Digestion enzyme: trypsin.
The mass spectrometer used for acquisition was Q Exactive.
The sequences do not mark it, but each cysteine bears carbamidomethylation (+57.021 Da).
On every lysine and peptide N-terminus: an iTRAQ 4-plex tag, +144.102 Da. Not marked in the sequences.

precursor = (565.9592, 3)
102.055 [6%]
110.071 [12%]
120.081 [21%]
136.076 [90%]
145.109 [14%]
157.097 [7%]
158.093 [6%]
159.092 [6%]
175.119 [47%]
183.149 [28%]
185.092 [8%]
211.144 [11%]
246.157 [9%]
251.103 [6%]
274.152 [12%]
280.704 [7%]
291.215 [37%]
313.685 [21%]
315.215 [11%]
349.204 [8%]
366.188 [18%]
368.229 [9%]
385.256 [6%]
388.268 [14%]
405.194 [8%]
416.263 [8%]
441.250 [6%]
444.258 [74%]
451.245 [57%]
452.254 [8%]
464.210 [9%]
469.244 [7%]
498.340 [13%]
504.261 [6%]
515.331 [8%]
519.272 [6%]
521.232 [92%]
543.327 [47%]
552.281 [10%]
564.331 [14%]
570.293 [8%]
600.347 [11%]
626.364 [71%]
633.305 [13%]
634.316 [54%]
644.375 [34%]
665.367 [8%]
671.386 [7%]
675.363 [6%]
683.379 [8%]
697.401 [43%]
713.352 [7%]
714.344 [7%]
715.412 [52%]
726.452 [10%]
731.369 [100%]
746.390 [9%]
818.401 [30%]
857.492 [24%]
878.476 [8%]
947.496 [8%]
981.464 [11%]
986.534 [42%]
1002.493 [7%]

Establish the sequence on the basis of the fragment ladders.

Taking the precursor at m/z 565.9592 with its charge of 3+, we get a neutral mass of 1694.856 Da.

y fragments, read from the C-terminus, starting with one water and one proton (19.018):
y1 175.119: +156.101 = R
y? 464.210: +289.091 = a gap that could be C(+57.02) + E
y? 521.232: +57.022 = G
y? 634.316: +113.084 = L/I
y? 731.369: +97.053 = P
y? 818.401: +87.032 = S
y? 981.464: +163.063 = Y
Gap from the last y ion to MH+: 714.40 = residues not identified by this step

Take a proton (1.007) as the start and read the b series from the N-terminus:
b2 315.215: +314.208 = a gap that could be A + V, or G + L/I, after taking off the terminal +144.10
b3 444.258: +129.043 = E
b4 543.327: +99.069 = V
b5 644.375: +101.048 = T
b6 715.412: +71.037 = A
b7 878.476: +163.064 = Y

Combined: [gap 314.208]EVTAYSPLG[gap 289.091]R. These steps give only the mass of each gap. I and L are not distinguished.

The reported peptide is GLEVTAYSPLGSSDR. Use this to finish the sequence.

314.208 = [+144.1021]-GL (calculated 314.208)
289.091 = SSD (calculated 289.091)
The peptide's calculated mass is 1694.860 Da.

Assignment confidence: 99%
Marked peaks: 102.055 = imm E, 136.076 = imm Y, 145.109 = cleaved tag, 157.097 = internal SP-28, 158.093 = y(1)-17, 175.119 = y(1), 183.149 = internal PL-28, 185.092 = internal SP, 211.144 = internal PL, 251.103 = internal YS, 315.215 = b(2), 366.188 = y(7)(2+), 416.263 = a(3), 444.258 = b(3), 464.210 = y(4), 515.331 = a(4), 521.232 = y(5), 543.327 = b(4), 626.364 = b(5)-18, 634.316 = y(6), 644.375 = b(5), 697.401 = b(6)-18, 713.352 = y(7)-18, 714.344 = y(7)-17, 715.412 = b(6), 731.369 = y(7), 818.401 = y(8), 878.476 = b(7), 947.496 = b(8)-18, 981.464 = y(9)